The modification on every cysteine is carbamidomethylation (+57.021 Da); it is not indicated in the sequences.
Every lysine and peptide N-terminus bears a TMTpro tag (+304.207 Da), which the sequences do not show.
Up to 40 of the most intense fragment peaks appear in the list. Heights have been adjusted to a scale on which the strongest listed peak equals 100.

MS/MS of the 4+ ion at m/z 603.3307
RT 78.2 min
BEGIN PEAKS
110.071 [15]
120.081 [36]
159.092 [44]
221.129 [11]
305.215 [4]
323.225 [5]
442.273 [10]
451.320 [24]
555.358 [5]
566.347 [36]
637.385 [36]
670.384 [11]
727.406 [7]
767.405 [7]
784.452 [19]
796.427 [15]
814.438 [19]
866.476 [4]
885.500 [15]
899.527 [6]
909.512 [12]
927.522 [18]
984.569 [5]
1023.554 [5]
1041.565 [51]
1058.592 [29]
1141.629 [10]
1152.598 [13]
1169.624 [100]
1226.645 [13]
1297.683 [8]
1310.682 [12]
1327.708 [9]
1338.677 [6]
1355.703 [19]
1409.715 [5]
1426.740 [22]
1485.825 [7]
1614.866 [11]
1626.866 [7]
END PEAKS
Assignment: HIDGSLNQWAVTFADK (99%)
Precursor error: -0.0 ppm | Observed mass: 2409.294 Da
Ion assignments: 110.071 is imm H | 120.081 is imm F | 159.092 is imm W | 305.215 is cleaved tag | 442.273 is b1 | 451.320 is y1 | 555.358 is b2 | 566.347 is y2 | 637.385 is y3 | 670.384 is b3 | 727.406 is b4 | 784.452 is y4 | 796.427 is b5-H2O | 814.438 is b5 | 885.500 is y5 | 899.527 is a6 | 909.512 is b6-H2O | 927.522 is b6 | 984.569 is y6 | 1023.554 is b7-H2O | 1041.565 is b7 | 1141.629 is a8 | 1152.598 is b8-NH3 | 1169.624 is b8 | 1327.708 is a9 | 1338.677 is b9-NH3 | 1355.703 is b9 | 1409.715 is b10-NH3 | 1426.740 is b10 | 1626.866 is b12

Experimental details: The sample was taken from Rattus norvegicus. The sample: material: hippocampus; time: aged (70 weeks old at start); tmt mix: ethanol gavage and water gavage rats; fraction: 7. The proteins had been digested by trypsin. These spectra were measured on Q Exactive HF.